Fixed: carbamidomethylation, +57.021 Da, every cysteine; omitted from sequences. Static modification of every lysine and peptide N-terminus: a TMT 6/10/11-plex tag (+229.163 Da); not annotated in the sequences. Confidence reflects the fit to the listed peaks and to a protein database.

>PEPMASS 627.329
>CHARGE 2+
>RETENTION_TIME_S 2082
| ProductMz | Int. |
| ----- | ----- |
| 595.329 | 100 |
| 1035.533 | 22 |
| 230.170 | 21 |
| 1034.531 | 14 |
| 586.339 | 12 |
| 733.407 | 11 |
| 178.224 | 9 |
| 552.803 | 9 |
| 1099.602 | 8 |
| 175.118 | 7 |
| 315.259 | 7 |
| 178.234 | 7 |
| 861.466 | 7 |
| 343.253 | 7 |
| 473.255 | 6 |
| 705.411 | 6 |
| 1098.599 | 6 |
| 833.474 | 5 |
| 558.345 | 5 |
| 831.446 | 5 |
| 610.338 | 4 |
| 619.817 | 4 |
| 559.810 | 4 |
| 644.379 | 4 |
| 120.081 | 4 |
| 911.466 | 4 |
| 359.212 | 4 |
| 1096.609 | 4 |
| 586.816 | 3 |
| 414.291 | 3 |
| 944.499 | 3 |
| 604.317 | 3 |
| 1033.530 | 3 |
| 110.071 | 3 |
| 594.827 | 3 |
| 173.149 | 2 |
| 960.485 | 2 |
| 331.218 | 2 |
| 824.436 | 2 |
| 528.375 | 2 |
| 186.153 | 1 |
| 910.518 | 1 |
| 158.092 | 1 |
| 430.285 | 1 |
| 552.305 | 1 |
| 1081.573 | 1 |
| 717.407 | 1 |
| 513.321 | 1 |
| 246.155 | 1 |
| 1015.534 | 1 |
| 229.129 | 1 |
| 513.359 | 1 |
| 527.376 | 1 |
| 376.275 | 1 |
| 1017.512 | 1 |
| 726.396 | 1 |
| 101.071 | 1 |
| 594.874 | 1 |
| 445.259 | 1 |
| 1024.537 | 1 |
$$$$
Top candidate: ENIFQM(+15.99)AR
Certainty: 0.99
PTMs: oxidation on M6 | Elemental formula: C51[13C]4H89N14[15N]O16S | Calculated monoisotopic mass: 1252.6437 Da | Backbone bonds with an ion: 7 of 7 | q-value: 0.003 | From protein: Sorting nexin-27 (Snx27, Q8K4V4) | Taxon: Rattus norvegicus
Fragment ions: 595.33 precursor-CH4SO++, 230.17 cleaved tag, 586.34 b3, 733.41 b4, 175.12 y1, 861.47 b5, 473.26 b2, 705.41 a4, 833.47 a5, 558.35 a3, 831.45 y7-CH4SO, 120.08 Imm-F, 359.21 b1, 944.50 b6-CH4SO, 604.32 y5-CH4SO, 331.22 a1, 158.09 y1-NH3, 717.41 y6-CH4SO, 246.16 y2, 1015.53 b7-CH4SO, 229.13 y2-NH3, 101.07 Imm-Q, 445.26 a2

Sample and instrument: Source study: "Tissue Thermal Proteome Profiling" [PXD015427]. Derived from Rattus norvegicus. The protease here was trypsin. The instrument was Q Exactive, and the fragmentation method was HCD.